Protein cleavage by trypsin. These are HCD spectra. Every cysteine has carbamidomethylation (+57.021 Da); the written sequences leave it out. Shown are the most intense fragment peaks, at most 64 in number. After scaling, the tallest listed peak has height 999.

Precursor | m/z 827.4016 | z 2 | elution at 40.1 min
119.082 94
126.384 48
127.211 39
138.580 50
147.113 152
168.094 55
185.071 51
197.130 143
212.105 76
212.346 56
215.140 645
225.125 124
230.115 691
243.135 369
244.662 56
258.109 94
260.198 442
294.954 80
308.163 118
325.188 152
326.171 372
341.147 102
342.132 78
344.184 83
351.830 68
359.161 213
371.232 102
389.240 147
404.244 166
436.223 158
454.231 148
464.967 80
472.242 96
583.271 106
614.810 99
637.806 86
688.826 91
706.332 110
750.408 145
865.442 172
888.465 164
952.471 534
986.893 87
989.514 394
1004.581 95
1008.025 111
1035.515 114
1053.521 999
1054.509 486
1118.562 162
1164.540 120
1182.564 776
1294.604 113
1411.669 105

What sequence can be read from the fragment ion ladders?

Precursor record: m/z 827.4016 | charge 2+ | neutral mass 1652.789 Da.

y ladder, starting at 19.018 for water plus a proton, read from the C-terminus:
y1 147.113: +128.095 = K
y2 260.198: +113.085 = L/I
y3 389.240: +129.042 = E
y 750.408: +361.168 = an unassigned stretch
y 865.442: +115.034 = D
y 952.471: +87.029 = S
y 1053.521: +101.050 = T
y 1182.564: +129.043 = E
y 1411.669: +229.105 = maybe Q + T; order not shown
Last y ion to whole peptide (MH+): 242.13 = maybe E + L/I, or K + N; order not shown

Series: b; read from: N-terminus; start: a proton (1.007):
b2 243.135: +242.128 = maybe E + L/I, or K + N; order not shown
b3 344.184: +101.049 = T
b4 472.242: +128.058 = Q

Sequence with mass gaps: [242.128 Da]TQETSD[361.168 Da]ELK. L stands for leucine or isoleucine, which have the same mass.

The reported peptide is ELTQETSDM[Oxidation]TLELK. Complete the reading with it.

Gap 242.128 -> EL (242.127)
Gap 361.168 -> M[Oxidation]TL (361.167)
Its calculated mass is 1652.781 Da, and the precursor gives 1652.789.

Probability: 99%
Interpreted peaks: 147.11 is y1 +K | 260.20 is y2 +L | 389.24 is y3 +E | 750.41 is y6 +M[Oxidation]TL | 865.44 is y7 +D | 952.47 is y8 +S | 1053.52 is y9 +T | 1182.56 is y10 +E | 1411.67 is y12 +TQ | 706.33 is y12++ | 243.14 is b2 +EL | 344.18 is b3 +T | 472.24 is b4 +Q | 371.23 is y3-H2O | 888.47 is y8-CH4SO | 989.51 is y9-CH4SO | 1035.52 is y9-H2O | 1118.56 is y10-CH4SO | 1164.54 is y10-H2O | 225.13 is b2-H2O | 326.17 is b3-H2O | 454.23 is b4-H2O | 583.27 is b5-H2O | 215.14 is a2 | 212.11 is int(TQ-H2O) | 230.12 is int(TQ) | 258.11 is int(QE) | 341.15 is int(TQE-H2O) | 359.16 is int(TQE)